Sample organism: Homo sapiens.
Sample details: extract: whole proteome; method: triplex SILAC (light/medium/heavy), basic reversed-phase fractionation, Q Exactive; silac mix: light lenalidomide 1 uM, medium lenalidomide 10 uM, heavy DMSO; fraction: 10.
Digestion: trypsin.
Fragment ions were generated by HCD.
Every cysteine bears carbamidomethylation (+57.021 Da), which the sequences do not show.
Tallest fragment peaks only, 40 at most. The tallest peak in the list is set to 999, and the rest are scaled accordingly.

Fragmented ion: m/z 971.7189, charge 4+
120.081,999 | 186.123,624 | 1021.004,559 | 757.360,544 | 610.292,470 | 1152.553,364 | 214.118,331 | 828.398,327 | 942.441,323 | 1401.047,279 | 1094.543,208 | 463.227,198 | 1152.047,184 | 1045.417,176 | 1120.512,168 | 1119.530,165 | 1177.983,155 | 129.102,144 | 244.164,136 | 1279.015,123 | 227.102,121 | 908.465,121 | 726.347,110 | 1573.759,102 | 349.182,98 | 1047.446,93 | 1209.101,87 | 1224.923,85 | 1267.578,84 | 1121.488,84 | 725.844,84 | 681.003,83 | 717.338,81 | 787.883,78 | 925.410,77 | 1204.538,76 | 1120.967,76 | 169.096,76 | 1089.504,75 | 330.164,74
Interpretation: NVSTSKPEFEFTTLDFPELQGAENNMSEIQKQPK (confidence 60%)
Observed mass: 3882.846 Da
Labelled peaks: 244.16 (y2) | 1573.76 (y14) | 1021.00 (y18^2) | 681.00 (y18^3) | 1094.54 (y19^2) | 1152.05 (y20^2) | 214.12 (b2) | 1119.53 (b10) | 129.10 (y1-18) | 349.18 (b7-17^2) | 725.84 (b13-18^2) | 186.12 (a2) | 227.10 (int PE) | 330.16 (int TLD) | 120.08 (imm. F) | 726.35 (b13-18^2 M+1) | 1152.55 (y20^2 M+1)